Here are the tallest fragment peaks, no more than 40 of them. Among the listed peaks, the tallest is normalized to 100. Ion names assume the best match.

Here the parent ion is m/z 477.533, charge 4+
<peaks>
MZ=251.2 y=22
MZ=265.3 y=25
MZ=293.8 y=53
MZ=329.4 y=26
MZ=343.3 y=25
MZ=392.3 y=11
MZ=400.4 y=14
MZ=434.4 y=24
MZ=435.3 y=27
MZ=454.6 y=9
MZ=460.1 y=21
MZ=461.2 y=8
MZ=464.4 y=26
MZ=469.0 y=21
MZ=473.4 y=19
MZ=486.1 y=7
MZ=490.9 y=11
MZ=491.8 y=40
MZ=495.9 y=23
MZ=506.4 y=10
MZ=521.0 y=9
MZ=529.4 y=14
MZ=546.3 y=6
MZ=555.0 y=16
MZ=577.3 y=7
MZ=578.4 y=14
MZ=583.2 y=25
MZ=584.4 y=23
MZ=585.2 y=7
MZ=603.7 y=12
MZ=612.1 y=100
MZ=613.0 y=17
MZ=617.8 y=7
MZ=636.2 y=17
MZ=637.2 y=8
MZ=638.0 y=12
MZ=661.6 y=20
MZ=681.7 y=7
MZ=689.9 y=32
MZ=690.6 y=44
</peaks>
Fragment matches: 435.3 y3 +PYR, 434.4 y4²⁺ +K(tmtpro), 490.9 y5²⁺ +L, 555.0 y6²⁺ +Q, 612.1 y7²⁺ +N, 661.6 y8²⁺ +V, 689.9 y9²⁺ +G, 392.3 b1 +(tmtpro)-S, 529.4 b2 +H, 265.3 b2²⁺, 293.8 b3²⁺ +G, 343.3 b4²⁺ +V, 400.4 b5²⁺ +N, 464.4 b6²⁺ +Q, 521.0 b7²⁺ +L, 491.8 b8³⁺ +K(tmtpro)
Sequence: (tmtpro)-SHGVNQLK(tmtpro)PYR
Match probability: 99%
PTMs: a TMTpro tag on the N-terminus and a TMTpro tag on K8 | Theoretical neutral mass: 1906.1034 Da | Cleavages seen: 8 of 10 | Protein's organism: Drosophila melanogaster | Neutral mass: 1906.103 Da | Order not shown by the fragments: P9-R11

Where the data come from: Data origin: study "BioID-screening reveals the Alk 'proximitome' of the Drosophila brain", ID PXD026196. The sample was prepared from Drosophila melanogaster. Recorded for this sample: material: larval brain; extract: streptavidin pull-down of biotinylated proteins. Digestion of the proteins employed trypsin. Instrument: Orbitrap Fusion Lumos, CID. Fragment m/z values are accurate only to about 0.5.